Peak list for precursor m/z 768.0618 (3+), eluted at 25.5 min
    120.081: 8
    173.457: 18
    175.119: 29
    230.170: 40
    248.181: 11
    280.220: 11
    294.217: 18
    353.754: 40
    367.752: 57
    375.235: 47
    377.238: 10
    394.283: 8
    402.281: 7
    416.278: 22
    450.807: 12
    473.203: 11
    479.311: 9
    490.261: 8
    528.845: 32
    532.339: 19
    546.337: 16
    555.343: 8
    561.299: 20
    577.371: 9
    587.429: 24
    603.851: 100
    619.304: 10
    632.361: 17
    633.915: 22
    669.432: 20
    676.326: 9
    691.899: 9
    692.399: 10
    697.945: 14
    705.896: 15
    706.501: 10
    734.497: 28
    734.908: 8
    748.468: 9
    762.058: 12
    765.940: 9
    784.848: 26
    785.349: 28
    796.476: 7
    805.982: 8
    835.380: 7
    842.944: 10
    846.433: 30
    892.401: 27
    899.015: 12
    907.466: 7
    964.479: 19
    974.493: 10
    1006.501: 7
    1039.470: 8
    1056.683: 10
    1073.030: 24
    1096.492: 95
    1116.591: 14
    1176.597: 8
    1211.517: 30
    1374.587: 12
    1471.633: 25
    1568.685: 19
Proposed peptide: [TMT6plex]-K[TMT6plex]FPPYN[Deamidated]GFGSEEDSLR (confidence 0.99)
Calculated monoisotopic mass: 2301.1683 Da
Explained intensity: 62%
Bond coverage: 13 of 15
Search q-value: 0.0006
Protein match: EF-hand domain-containing family member C2 (EFHC2, Q5JST6)
Organism: Homo sapiens
Precursor neutral mass: 2301.164 Da
Annotation: {"603.851": "b_6++", "1096.492": "y_10+", "367.752": "b_2++", "375.235": "y_3+", "230.170": "cleaved tag", "1211.517": "y_11+", "175.119": "y_1+", "734.497": "b_2+", "785.349": "y_14++ isotope", "892.401": "y_8+", "784.848": "y_14++", "1471.633": "y_13+", "587.429": "b_1+", "416.278": "b_3++", "1568.685": "y_14+", "964.479": "b_13++", "294.217": "b_1++", "632.361": "b_7++", "546.337": "b_5++", "705.896": "b_8++", "1374.587": "y_12+", "762.058": "p-H2O+++", "473.203": "internal-PPYN[Deamidated]", "619.304": "y_5+", "706.501": "a_2+", "490.261": "y_4+", "1039.470": "y_9+", "120.081": "Imm-F", "835.380": "y_7+"}

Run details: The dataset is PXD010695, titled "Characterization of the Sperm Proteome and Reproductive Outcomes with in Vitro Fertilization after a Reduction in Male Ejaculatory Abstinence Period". The sample was taken from Homo sapiens. The sample: material: sperm from semen; clinical group: normal. Protease for the digest: trypsin. The instrument was Orbitrap Fusion, and the fragmentation method was HCD.